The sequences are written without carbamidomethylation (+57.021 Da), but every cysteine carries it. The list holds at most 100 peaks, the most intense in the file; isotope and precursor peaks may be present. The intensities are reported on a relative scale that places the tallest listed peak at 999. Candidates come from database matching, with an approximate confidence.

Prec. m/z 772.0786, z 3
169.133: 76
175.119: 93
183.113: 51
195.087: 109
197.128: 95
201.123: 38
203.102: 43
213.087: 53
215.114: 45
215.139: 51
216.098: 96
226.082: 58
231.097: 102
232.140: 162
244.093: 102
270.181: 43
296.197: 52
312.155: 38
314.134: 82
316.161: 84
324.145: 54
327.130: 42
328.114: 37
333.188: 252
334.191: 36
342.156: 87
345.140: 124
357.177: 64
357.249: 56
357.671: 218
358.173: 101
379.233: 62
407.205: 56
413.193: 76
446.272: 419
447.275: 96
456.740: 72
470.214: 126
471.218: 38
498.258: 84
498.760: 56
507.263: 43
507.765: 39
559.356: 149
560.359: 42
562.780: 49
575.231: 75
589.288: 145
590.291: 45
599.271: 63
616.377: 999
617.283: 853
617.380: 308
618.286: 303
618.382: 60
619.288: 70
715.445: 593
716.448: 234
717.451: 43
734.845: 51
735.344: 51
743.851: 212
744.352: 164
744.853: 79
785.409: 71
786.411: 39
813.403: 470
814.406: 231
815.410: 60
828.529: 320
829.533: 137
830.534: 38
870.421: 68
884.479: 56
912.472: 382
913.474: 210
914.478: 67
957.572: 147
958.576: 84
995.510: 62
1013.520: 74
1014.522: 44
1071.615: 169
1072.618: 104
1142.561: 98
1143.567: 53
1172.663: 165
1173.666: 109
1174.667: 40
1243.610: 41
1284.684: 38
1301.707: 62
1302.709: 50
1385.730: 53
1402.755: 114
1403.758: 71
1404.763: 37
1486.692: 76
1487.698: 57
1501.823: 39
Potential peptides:
#1 HGFAGFPVVTETNELVGIITGR, probability 99%
Formula: C105H164N28O31
Calculated mass: 2313.2117 Da
Precursor mass error: +1.0 ppm
Explained intensity: 97%
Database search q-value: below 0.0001
Protein match: Inosine-5'-monophosphate dehydrogenase (guaB, B6EGZ5)
Position in protein: 116-137
Neutral mass: 2313.214 Da
Residues the ladder does not order: H1-G2
Annotated peaks:
  175.119 y1
  232.140 y2
  333.188 y3
  446.272 y4
  559.356 y5
  616.377 y6
  715.445 y7
  828.529 y8
  957.572 y9
  1071.615 y10
  1172.663 y11
  1301.707 y12
  1402.755 y13
  1501.823 y14
  195.087 b2
  342.156 b3
  413.193 b4
  470.214 b5
  617.283 b6
  357.671 b7++
  813.403 b8
  407.205 b8++
  912.472 b9
  456.740 b9++
  1013.520 b10
  507.263 b10++
  1142.561 b11
  1243.610 b12
  1486.692 b14
  743.851 b14++
  215.114 y2-NH3
  316.161 y3-NH3
  1284.684 y12-NH3
  1385.730 y13-NH3
  324.145 b3-H2O
  599.271 b6-H2O
  995.510 b10-H2O
  498.258 b10-H2O++
  562.780 b11-H2O++
  734.845 b14-H2O++
  735.344 b14-NH3++
  589.288 a6
  785.409 a8
  884.479 a9
  169.133 internal-PV-CO
  183.113 internal-VT-H2O
  197.128 internal-PV
  201.123 internal-VT
  203.102 internal-TE-CO
  213.087 internal-TE-H2O
  215.139 internal-IT
  216.098 internal-TN
  226.082 internal-NE-H2O
  231.097 internal-TE
  244.093 internal-NE
  270.181 internal-LVG
  296.197 internal-PVV
  327.130 internal-ETN-H2O
  345.140 internal-ETN
  357.177 internal-NEL
  334.191 y3 M+1
  358.173 b7++ M+1
  447.275 y4 M+1
  471.218 b5 M+1
  498.760 b10-H2O++ M+1
  507.765 b10++ M+1
  560.359 y5 M+1
  590.291 a6 M+1
  617.380 y6 M+1
  618.286 b6 M+1
  618.382 y6 M+2
  619.288 b6 M+2
  716.448 y7 M+1
  717.451 y7 M+2
  744.352 b14++ M+1
  744.853 b14++ M+2
  786.411 a8 M+1
  814.406 b8 M+1
  815.410 b8 M+2
  829.533 y8 M+1
  830.534 y8 M+2
  913.474 b9 M+1
  914.478 b9 M+2
  958.576 y9 M+1
  1014.522 b10 M+1
  1072.618 y10 M+1
  1143.567 b11 M+1
  1173.666 y11 M+1
  1174.667 y11 M+2
  1302.709 y12 M+1
  1403.758 y13 M+1
  1404.763 y13 M+2
  1487.698 b14 M+1

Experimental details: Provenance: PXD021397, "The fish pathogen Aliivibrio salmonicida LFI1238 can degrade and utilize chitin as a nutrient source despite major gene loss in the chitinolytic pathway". Sample origin: Aliivibrio salmonicida LFI1238. Sample conditions: strain: LFI1238; medium: minimal medium with 1% beta-chitin as sole carbon source; time: mid-exponential phase. Digest: trypsin. Measured on Q Exactive (HCD).